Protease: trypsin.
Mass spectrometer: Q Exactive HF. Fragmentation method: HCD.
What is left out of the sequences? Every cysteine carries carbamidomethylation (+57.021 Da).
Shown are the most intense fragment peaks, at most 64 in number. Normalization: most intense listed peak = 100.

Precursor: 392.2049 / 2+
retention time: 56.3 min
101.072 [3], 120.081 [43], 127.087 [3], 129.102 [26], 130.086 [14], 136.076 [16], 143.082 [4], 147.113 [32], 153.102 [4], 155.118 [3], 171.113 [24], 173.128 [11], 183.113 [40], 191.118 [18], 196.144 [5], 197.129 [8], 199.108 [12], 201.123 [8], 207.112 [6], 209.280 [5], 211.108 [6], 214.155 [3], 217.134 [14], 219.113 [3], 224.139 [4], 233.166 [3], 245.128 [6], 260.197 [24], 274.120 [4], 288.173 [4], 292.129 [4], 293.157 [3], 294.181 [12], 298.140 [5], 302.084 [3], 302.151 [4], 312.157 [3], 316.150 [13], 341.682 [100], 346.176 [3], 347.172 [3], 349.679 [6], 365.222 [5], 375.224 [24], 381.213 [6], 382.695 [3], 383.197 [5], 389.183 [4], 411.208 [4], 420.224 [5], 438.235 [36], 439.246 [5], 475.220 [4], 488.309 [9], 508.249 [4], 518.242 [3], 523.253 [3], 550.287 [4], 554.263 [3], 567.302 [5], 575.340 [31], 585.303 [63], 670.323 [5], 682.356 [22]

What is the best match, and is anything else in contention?
TPFGSFK 0.99

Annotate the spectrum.
147.113 y1
294.181 y2
381.213 y3
438.235 y4
585.303 y5
293.157 y5(2+)
682.356 y6
341.682 y6(2+)
199.108 b2
346.176 b3
129.102 y1-18
130.086 y1-17
420.224 y4-18
211.108 y4-17(2+)
171.113 a2
383.197 prec-18(2+)
217.134 int PF-28
245.128 int PF
274.120 int FGS-18
292.129 int FGS
302.151 int PFG
389.183 int PFGS
120.081 immonium F